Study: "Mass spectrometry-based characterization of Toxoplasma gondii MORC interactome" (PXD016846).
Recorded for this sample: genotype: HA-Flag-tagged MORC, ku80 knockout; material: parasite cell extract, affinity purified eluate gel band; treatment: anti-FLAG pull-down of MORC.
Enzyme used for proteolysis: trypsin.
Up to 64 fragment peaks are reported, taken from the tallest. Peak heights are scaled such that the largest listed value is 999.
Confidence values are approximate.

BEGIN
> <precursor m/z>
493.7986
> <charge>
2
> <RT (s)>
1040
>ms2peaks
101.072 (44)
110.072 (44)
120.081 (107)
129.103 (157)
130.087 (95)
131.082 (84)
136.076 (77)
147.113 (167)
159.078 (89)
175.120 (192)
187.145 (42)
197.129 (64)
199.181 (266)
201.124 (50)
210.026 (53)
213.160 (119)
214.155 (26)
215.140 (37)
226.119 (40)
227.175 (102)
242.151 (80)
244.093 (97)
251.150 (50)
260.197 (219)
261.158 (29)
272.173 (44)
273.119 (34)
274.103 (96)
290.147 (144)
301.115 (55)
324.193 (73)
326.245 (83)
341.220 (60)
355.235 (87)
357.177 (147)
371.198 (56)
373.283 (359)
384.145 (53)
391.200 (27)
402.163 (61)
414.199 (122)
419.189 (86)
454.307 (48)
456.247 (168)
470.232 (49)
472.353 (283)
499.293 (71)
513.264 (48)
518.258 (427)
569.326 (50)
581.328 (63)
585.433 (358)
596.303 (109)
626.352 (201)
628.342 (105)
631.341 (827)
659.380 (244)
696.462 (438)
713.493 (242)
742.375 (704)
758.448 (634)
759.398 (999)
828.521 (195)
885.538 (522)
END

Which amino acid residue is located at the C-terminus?
K (lysine).

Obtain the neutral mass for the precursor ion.
(m/z − 1.00728) × 2 = 985.583 Da.

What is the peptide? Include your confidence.
#1 TGDQLVLIK (0.99)

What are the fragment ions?
m/z 885.538: y8
m/z 696.462: y6-NH3
m/z 373.283: y3
m/z 585.433: y5
m/z 472.353: y4
m/z 713.493: y6
m/z 260.197: y2
m/z 828.521: y7
m/z 456.247: internal DQLV
m/z 147.113: y1
m/z 129.103: y1-H2O
m/z 357.177: internal DQL
m/z 414.199: internal GDQL
m/z 596.303: b6-H2O
m/z 274.103: b3
m/z 130.087: y1-NH3
m/z 159.078: b2
m/z 131.082: a2
m/z 326.245: internal LVL
m/z 402.163: b4
m/z 341.220: internal QLV
m/z 301.115: internal GDQ
m/z 454.307: internal QLVL
m/z 101.072: immonium Q

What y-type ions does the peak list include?
y1, y2, y3, y4, y5, y6, y7 and y8.

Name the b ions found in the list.
b2, b3 and b4.

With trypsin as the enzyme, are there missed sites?
Zero.

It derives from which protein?
glutamate--tRNA ligase (TGVEG_263870, V4YUG0, Toxoplasma gondii), residues 790 to 798; the same sequence is also encoded elsewhere (other genes: 1).